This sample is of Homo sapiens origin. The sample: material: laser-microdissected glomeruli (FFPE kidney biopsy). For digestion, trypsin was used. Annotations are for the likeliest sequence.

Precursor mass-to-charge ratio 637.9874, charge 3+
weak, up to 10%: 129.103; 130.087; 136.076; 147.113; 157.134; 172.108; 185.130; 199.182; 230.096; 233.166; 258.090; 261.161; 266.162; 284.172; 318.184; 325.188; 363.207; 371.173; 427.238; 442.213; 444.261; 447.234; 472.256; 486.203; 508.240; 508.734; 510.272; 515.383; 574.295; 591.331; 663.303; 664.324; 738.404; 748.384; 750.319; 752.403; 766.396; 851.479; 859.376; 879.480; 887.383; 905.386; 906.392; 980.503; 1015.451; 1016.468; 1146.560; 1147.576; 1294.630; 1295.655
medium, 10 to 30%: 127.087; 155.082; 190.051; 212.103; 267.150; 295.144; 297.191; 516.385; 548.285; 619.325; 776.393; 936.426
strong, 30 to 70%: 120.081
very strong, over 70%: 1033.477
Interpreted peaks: 147.113 (y1) | 284.172 (y2) | 447.234 (y3) | 548.285 (y4) | 663.303 (y5) | 776.393 (y6) | 936.426 (y7) | 1033.477 (y8) | 1146.560 (y9) | 155.082 (b2) | 212.103 (b3) | 325.188 (b4) | 472.256 (b5) | 619.325 (b6) | 766.396 (b7) | 879.480 (b8) | 129.103 (y1-H2O) | 130.087 (y1-NH3) | 266.162 (y2-H2O) | 267.150 (y2-NH3) | 508.240 (y8-H2O²⁺) | 508.734 (y8-NH3²⁺) | 748.384 (b7-H2O) | 127.087 (a2) | 297.191 (a4) | 444.261 (a5) | 591.331 (a6) | 738.404 (a7) | 851.479 (a8) | 230.096 (PC[Carbamidomethyl]-CO internal) | 233.166 (LF-CO internal) | 258.090 (PC[Carbamidomethyl] internal) | 261.161 (LF internal) | 295.144 (FF internal) | 318.184 (GLF internal) | 371.173 (LPC[Carbamidomethyl] internal) | 442.213 (FFF internal) | 486.203 (PC[Carbamidomethyl]LD internal) | 750.319 (PC[Carbamidomethyl]LDTY internal) | 120.081 (imm(F)) | 136.076 (imm(Y))
Rank 1: GPGLFFFLPC[Carbamidomethyl]LDTYHK
Chance of being right: 99%
Elemental formula: C93H130N20O22S
Calculated mass: 1910.9389 Da
Mass error: +0.8 ppm
Matched intensity: 82%
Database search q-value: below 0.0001
Protein match: Podocin (NPHS2, Q9NP85)
Location: 149-164
Species: Homo sapiens
Measured neutral mass: 1910.940 Da